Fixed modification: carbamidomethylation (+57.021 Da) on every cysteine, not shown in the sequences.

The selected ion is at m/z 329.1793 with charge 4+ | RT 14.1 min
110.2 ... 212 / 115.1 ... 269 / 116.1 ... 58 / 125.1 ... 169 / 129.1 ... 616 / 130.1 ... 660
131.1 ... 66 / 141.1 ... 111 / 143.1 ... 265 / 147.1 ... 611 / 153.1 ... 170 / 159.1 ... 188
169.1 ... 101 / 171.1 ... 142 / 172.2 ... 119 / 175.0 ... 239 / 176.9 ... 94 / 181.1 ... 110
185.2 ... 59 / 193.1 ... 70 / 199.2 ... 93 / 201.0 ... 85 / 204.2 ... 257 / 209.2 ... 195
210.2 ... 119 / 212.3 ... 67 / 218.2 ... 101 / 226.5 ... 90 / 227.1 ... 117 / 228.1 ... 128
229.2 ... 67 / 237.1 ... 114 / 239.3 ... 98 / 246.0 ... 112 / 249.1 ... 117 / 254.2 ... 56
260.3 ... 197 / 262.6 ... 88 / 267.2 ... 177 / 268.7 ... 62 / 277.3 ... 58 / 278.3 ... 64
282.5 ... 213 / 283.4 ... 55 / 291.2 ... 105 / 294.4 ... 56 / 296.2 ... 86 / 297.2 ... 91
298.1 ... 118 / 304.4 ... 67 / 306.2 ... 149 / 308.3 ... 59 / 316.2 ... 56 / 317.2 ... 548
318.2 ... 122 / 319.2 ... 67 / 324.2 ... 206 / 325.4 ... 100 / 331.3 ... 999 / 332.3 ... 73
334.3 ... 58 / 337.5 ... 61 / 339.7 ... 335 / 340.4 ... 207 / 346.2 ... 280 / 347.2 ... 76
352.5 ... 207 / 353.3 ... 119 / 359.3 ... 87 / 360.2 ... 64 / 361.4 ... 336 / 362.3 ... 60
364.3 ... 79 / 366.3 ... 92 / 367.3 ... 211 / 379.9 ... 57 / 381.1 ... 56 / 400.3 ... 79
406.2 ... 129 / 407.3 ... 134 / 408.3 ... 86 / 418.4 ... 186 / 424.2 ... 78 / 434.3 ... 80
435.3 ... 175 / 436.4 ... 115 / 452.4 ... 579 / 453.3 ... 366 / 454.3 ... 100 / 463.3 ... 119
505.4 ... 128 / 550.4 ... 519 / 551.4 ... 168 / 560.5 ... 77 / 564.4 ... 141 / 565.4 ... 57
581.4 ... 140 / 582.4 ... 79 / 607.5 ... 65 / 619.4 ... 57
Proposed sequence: KSVHEPMSTGLK (prob. 99%)
Modified residues: none | Theoretical neutral mass: 1312.6809 Da | Share of listed intensity explained: 27% | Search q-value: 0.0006 | Organism: Methylorubrum extorquens
Peak annotations: 110.2 imm H; 129.1 y_1-H2O; 147.1 y_1; 199.2 b_2-NH3; 260.3 y_2; 291.2 b_5++; 317.2 y_3; 339.7 b_6++; 400.3 y_4-H2O; 418.4 y_4; 434.3 b_4-H2O; 435.3 b_4-NH3; 452.4 b_4; 505.4 y_5; 564.4 b_5-NH3; 565.4 b_5-NH3 isotope; 581.4 b_5

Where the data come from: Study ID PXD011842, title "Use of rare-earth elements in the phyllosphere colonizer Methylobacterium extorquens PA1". In terms of species, the sample is from Methylorubrum extorquens PA1. Conditions of this sample: strain: PA1; material: bacterial cells. The digestion used trypsin. Data were collected with HCD fragmentation on Orbitrap Fusion. Low-resolution MS/MS; allow 0.5 m/z on fragment masses.